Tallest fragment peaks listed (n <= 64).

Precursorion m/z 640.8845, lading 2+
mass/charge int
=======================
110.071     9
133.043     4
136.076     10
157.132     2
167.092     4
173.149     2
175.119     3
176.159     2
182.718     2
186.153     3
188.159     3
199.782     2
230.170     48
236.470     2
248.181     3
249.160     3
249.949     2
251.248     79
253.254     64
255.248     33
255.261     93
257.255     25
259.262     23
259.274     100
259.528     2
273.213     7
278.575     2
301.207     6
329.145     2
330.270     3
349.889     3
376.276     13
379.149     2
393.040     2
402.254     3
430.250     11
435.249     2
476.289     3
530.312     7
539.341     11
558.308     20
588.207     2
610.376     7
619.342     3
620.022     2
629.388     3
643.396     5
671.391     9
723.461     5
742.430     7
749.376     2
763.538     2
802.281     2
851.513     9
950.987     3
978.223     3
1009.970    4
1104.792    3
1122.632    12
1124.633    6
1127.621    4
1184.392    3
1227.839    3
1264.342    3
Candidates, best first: {"[TMT6plex]-AEQIAYK[TMT6plex]": 0.99}
Mods: a TMT 6/10/11-plex tag on the N-terminus and a TMT 6/10/11-plex tag on K7 | Elemental formula: C53[13C]8H99N11[15N]2O16 | Calculated mass: 1279.7542 Da | Precursor mass error: +0.2 ppm | Intensity explained: 25% | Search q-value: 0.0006 | From protein: U1 small nuclear ribonucleoprotein 70 kDa (MGAL_10B040746, A0A8B6CQK7) | Species: Mytilus galloprovincialis | Order not shown by the fragments: none
Annotated peaks: 136.076 = imm. Y, 230.170 = whole tag, 273.213 = a1, 301.207 = b1, 376.276 = y1, 402.254 = a2, 430.250 = b2, 530.312 = a3, 539.341 = y2, 558.308 = b3, 610.376 = y3, 643.396 = a4, 671.391 = b4, 723.461 = y4, 742.430 = b5, 851.513 = y5

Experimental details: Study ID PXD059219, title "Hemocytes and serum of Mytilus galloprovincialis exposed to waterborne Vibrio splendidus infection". The material is from Mytilus galloprovincialis. Hemolymph pools centrifuged into hemocytes and serum; urea/thiourea/CHAPS lysis, acetone precipitation, TCEP/IAA, trypsin digestion; TMT-10plex labelling (5 control, 5 infected), high-pH reversed-phase fractionation into 8 fractions; nanoLC-MS/MS on LTQ-Orbitrap Elite. Recorded for this sample: run type: fraction series; material: hemocytes; tmt mix: 5 control and 5 Vibrio splendidus infected pools; fraction: high pH fraction 5. Proteins were proteolysed with trypsin. The mass spectrometer used for acquisition was LTQ Orbitrap Elite.